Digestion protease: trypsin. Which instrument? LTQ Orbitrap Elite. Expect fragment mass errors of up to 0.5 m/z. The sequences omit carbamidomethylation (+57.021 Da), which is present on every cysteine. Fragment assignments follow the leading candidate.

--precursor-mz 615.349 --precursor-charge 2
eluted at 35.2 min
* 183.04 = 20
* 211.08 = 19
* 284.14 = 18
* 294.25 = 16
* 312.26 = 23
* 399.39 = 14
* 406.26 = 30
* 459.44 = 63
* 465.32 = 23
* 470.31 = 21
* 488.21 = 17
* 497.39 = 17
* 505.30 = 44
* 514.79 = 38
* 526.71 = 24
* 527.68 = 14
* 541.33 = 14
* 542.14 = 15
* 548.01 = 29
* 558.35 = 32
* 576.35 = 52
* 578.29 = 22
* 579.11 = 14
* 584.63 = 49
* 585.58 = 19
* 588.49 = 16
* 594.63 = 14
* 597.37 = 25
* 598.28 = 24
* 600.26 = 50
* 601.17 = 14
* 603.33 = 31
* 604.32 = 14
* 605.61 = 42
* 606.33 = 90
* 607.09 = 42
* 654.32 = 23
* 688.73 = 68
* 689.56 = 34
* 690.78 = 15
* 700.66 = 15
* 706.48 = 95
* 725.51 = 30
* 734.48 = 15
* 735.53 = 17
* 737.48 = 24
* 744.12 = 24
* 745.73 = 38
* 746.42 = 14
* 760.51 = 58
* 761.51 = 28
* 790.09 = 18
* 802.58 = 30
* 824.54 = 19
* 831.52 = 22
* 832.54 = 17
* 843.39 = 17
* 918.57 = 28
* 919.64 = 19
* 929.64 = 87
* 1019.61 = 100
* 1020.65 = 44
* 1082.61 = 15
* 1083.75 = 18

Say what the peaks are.
406.26,y3
505.30,y4
576.35,y5
760.51,y7
831.52,y8
918.57,y9
1019.61,y10
211.08,b2
312.26,b3
399.39,b4
470.31,b5
541.33,b6
654.32,b7
725.51,b8
824.54,b9
1083.75,b11
558.35,y5-H2O
294.25,b3-H2O
606.33,parent-H2O^2+
761.51,y7 13C
919.64,y9 13C
1020.65,y10 13C

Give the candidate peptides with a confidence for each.
- PITSAALAVMQK - secure